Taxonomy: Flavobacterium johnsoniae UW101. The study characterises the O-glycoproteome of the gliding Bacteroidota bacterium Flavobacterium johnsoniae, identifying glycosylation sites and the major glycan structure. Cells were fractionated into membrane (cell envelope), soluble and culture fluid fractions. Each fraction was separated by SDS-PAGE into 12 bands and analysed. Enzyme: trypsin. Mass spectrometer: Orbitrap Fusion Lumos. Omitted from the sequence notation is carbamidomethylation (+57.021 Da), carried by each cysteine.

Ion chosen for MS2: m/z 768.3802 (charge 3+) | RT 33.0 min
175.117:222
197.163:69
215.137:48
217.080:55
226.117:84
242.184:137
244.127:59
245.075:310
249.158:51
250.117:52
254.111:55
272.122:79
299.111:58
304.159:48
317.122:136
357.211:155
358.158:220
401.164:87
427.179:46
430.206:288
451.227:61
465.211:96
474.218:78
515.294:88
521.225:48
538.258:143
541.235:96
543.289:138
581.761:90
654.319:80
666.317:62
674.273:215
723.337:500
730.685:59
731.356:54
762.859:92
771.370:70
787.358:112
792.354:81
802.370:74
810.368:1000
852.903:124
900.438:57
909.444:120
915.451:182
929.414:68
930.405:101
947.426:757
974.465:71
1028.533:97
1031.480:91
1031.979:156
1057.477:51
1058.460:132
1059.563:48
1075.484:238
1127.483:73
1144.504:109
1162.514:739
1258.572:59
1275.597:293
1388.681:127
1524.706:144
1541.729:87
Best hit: LKDELYH[Oxidation]IISQHSGQSFER (confidence 0.90)
Molecular formula: C101H155N29O33
Bond coverage: 18 of 18
Taxon: Flavobacterium johnsoniae
Observed mass: 2302.119 Da
Order not fixed by the main ion series: none
What each peak is: [(175.117, "y1"), (217.080, "internal DE-CO"), (226.117, "y3(2+)"), (242.184, "b2"), (244.127, "internal KD"), (245.075, "internal DE"), (304.159, "y2"), (317.122, "internal YH[Oxidation]"), (357.211, "b3"), (358.158, "internal DEL"), (430.206, "internal LYH[Oxidation]"), (451.227, "y3"), (465.211, "y8-H2O(2+)"), (474.218, "y8(2+)"), (538.258, "y4"), (543.289, "internal LYH[Oxidation]I"), (581.761, "y10(2+)"), (666.317, "y5"), (723.337, "y6"), (730.685, "y18(3+)"), (762.859, "y13-NH3(2+)"), (771.370, "y13(2+)"), (792.354, "y7-H2O"), (810.368, "y7"), (852.903, "y14(2+)"), (900.438, "y15-H2O(2+)"), (909.444, "y15(2+)"), (915.451, "b7"), (929.414, "y8-H2O"), (930.405, "y8-NH3"), (947.426, "y8"), (1028.533, "b8"), (1031.480, "y17(2+)"), (1031.979, "y17(2+) M+1"), (1057.477, "y9-H2O"), (1058.460, "y9-NH3"), (1075.484, "y9"), (1144.504, "y10-H2O"), (1162.514, "y10"), (1258.572, "y11-NH3"), (1275.597, "y11"), (1388.681, "y12"), (1524.706, "y13-NH3"), (1541.729, "y13")]